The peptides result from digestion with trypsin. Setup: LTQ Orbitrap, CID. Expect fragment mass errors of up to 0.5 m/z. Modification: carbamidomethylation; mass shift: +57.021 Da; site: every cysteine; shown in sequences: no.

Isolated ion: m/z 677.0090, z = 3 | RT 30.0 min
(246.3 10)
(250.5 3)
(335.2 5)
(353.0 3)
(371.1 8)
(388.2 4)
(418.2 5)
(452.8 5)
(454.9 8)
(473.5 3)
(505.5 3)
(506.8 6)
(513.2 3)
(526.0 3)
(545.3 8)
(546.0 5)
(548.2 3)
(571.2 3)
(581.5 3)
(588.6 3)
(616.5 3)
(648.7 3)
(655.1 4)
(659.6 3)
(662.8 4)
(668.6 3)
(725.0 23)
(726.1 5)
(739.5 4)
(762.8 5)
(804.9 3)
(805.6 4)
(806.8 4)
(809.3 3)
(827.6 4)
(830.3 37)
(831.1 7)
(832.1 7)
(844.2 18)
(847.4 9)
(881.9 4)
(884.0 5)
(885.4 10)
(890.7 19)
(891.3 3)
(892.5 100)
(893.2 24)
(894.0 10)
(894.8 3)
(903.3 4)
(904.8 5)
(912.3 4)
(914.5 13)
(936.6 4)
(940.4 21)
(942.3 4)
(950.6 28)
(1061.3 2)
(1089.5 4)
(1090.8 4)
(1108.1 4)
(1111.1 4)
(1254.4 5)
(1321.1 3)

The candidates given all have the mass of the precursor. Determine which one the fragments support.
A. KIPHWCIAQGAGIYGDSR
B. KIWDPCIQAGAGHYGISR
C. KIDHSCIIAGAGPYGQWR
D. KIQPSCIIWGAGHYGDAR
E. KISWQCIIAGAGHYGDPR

D, sequence KIQPSCIIWGAGHYGDAR. Counting the matched b and y ions gives 5 for A, 4 for B, 10 for C, 16 for D and 2 for E.

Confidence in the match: high
Peaks accounted for: 246.3 y2+, 418.2 y4+, 903.3 y9+, 1089.5 y10+, 545.3 y10++, 830.3 y15++, 950.6 y17++, 827.6 b7+, 940.4 b8+, 725.0 b13++, 892.5 b16++, 885.4 y16-H2O++ or y9-H2O+